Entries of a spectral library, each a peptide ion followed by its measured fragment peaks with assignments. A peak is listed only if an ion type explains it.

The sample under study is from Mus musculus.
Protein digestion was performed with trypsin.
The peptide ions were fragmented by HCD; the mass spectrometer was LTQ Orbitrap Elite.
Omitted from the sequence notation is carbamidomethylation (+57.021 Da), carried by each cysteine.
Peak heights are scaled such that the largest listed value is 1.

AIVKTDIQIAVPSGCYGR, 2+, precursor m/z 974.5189
BEGIN PEAKS
MZ:136.08 | relInt:0.052 | ann:imm(Y)
MZ:157.13 | relInt:0.176 | ann:a2
MZ:175.12 | relInt:0.273 | ann:y1
MZ:185.13 | relInt:0.298 | ann:b2
MZ:228.17 | relInt:0.192 | ann:int(VK)
MZ:232.14 | relInt:0.065 | ann:y2
MZ:242.15 | relInt:0.096 | ann:int(IQ)
MZ:284.20 | relInt:0.109 | ann:b3
MZ:628.37 | relInt:0.145 | ann:b6
MZ:741.44 | relInt:0.103 | ann:b7
MZ:779.32 | relInt:0.131 | ann:y7-NH3
MZ:796.34 | relInt:1.000 | ann:y7
MZ:869.51 | relInt:0.127 | ann:b8
MZ:895.42 | relInt:0.240 | ann:y8
MZ:949.42 | relInt:0.069 | ann:y9-NH3
MZ:965.50 | relInt:0.117 | ann:parent-H2O++
MZ:966.46 | relInt:0.589 | ann:y9
MZ:1079.53 | relInt:0.396 | ann:y10
MZ:1189.59 | relInt:0.113 | ann:y11-H2O
MZ:1207.59 | relInt:0.483 | ann:y11
MZ:1320.68 | relInt:0.331 | ann:y12
MZ:1435.70 | relInt:0.225 | ann:y13
MZ:1536.75 | relInt:0.471 | ann:y14
END PEAKS
Confidence: confident, 99%

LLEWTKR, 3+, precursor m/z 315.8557
BEGIN PEAKS
MZ:158.09 | relInt:0.096 | ann:y1-NH3
MZ:159.09 | relInt:0.273 | ann:imm(W)
MZ:175.12 | relInt:0.510 | ann:y1
MZ:199.18 | relInt:0.199 | ann:a2
MZ:202.63 | relInt:0.043 | ann:y3++
MZ:215.14 | relInt:0.540 | ann:int(LE-CO)
MZ:230.15 | relInt:0.056 | ann:int(TK)
MZ:243.13 | relInt:0.181 | ann:int(LE)
MZ:270.12 | relInt:0.154 | ann:int(WT-H2O)
MZ:286.19 | relInt:0.072 | ann:y2-NH3
MZ:287.16 | relInt:0.064 | ann:y4-NH3++
MZ:288.14 | relInt:0.106 | ann:int(WT)
MZ:295.67 | relInt:0.178 | ann:y4++
MZ:303.21 | relInt:0.212 | ann:y2
MZ:351.19 | relInt:0.589 | ann:y5-H2O++
MZ:360.19 | relInt:0.086 | ann:y5++
MZ:387.24 | relInt:0.063 | ann:y3-NH3
MZ:404.26 | relInt:0.586 | ann:y3
MZ:416.74 | relInt:0.116 | ann:y6++
MZ:572.33 | relInt:0.058 | ann:y4-H2O
MZ:573.32 | relInt:0.086 | ann:y4-NH3
MZ:590.34 | relInt:1.000 | ann:y4
MZ:701.37 | relInt:0.059 | ann:y5-H2O
MZ:719.38 | relInt:0.460 | ann:y5
END PEAKS
Confidence: confident, 99%

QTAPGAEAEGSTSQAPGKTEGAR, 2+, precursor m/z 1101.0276
BEGIN PEAKS
MZ:175.12 | relInt:0.059 | ann:y1
MZ:212.10 | relInt:0.062 | ann:b2-H2O
MZ:226.12 | relInt:0.064 | ann:int(APG)
MZ:230.11 | relInt:0.090 | ann:b2
MZ:283.14 | relInt:0.080 | ann:b3-H2O
MZ:301.15 | relInt:0.057 | ann:b3
MZ:303.18 | relInt:0.096 | ann:y3
MZ:327.17 | relInt:0.032 | ann:int(TAPG)
MZ:355.16 | relInt:0.153 | ann:int(PGAE)
MZ:398.20 | relInt:0.028 | ann:b4
MZ:426.20 | relInt:0.084 | ann:int(PGAEA)
MZ:432.22 | relInt:0.045 | ann:y4
MZ:438.20 | relInt:0.077 | ann:b5-NH3
MZ:509.24 | relInt:0.071 | ann:b6-NH3
MZ:533.27 | relInt:0.107 | ann:y5
MZ:555.24 | relInt:0.125 | ann:int(PGAEAE)
MZ:637.29 | relInt:0.032 | ann:b7-H2O
MZ:638.28 | relInt:0.033 | ann:b7-NH3
MZ:655.30 | relInt:0.040 | ann:b7
MZ:709.32 | relInt:0.029 | ann:b8-NH3
MZ:718.39 | relInt:0.035 | ann:y7
MZ:773.87 | relInt:0.040 | ann:y16++
MZ:815.44 | relInt:0.553 | ann:y8
MZ:837.37 | relInt:0.028 | ann:b9-H2O
MZ:838.39 | relInt:0.050 | ann:y17++
MZ:873.92 | relInt:0.036 | ann:y18++
MZ:886.47 | relInt:0.205 | ann:y9
MZ:941.95 | relInt:0.053 | ann:y20-H2O++
MZ:942.45 | relInt:0.091 | ann:y20-NH3++
MZ:950.95 | relInt:1.000 | ann:y20++
MZ:977.47 | relInt:0.036 | ann:y21-H2O++
MZ:986.47 | relInt:0.223 | ann:y21++
MZ:1014.54 | relInt:0.052 | ann:y10
MZ:1082.49 | relInt:0.032 | ann:b12-H2O
MZ:1092.02 | relInt:0.463 | ann:parent-H2O++
MZ:1092.51 | relInt:0.952 | ann:parent-NH3++
MZ:1202.61 | relInt:0.087 | ann:y12
MZ:1289.64 | relInt:0.095 | ann:y13
MZ:1346.66 | relInt:0.270 | ann:y14
MZ:1368.61 | relInt:0.043 | ann:b15-H2O
MZ:1369.60 | relInt:0.031 | ann:b15-NH3
MZ:1475.70 | relInt:0.136 | ann:y15
MZ:1546.74 | relInt:0.143 | ann:y16
MZ:1675.78 | relInt:0.087 | ann:y17
MZ:1803.84 | relInt:0.028 | ann:y19
MZ:1900.89 | relInt:0.129 | ann:y20
END PEAKS
Confidence: confident, 99%